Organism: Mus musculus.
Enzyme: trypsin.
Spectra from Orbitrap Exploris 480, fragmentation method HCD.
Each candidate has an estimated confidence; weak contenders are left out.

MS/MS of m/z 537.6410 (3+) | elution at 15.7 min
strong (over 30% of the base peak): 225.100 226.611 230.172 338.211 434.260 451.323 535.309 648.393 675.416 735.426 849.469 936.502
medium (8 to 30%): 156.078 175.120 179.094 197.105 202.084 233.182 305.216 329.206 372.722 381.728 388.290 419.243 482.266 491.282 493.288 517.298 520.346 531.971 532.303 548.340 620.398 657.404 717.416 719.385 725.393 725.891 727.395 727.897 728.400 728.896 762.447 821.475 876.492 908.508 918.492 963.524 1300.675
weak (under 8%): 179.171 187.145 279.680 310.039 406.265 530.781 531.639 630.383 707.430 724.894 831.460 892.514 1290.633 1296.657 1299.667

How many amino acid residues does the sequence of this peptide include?
Its length is 9 residues.

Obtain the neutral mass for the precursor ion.
With 1.00728 as the proton mass, (m/z − 1.00728) × 3 = 1609.901 Da.

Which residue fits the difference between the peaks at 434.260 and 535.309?
Gap 101.049: threonine (T), residue mass 101.048.

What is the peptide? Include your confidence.
  (+304.21)-ETISNSHSK(+304.21)	99%

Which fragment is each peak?
197.105	internal SH-CO
202.084	internal SN
225.100	internal SH
305.216	cleaved tag
329.206	y(3)-H2O++
338.211	y(3)++
372.722	y(4)-H2O++
381.728	y(4)++
406.265	a(1)+
434.260	b(1)+
451.323	y(1)+
482.266	y(6)++
517.298	b(2)-H2O+
520.346	y(2)-H2O+
531.639	p-H2O+++
531.971	p-NH3+++
532.303	p-NH3+++ iso1
535.309	b(2)+
620.398	a(3)+
630.383	b(3)-H2O+
648.393	b(3)+
657.404	y(3)-H2O+
675.416	y(3)+
707.430	a(4)+
717.416	b(4)-H2O+
735.426	b(4)+
762.447	y(4)+
821.475	a(5)+
831.460	b(5)-H2O+
849.469	b(5)+
876.492	y(5)+
908.508	a(6)+
918.492	b(6)-H2O+
936.502	b(6)+
963.524	y(6)+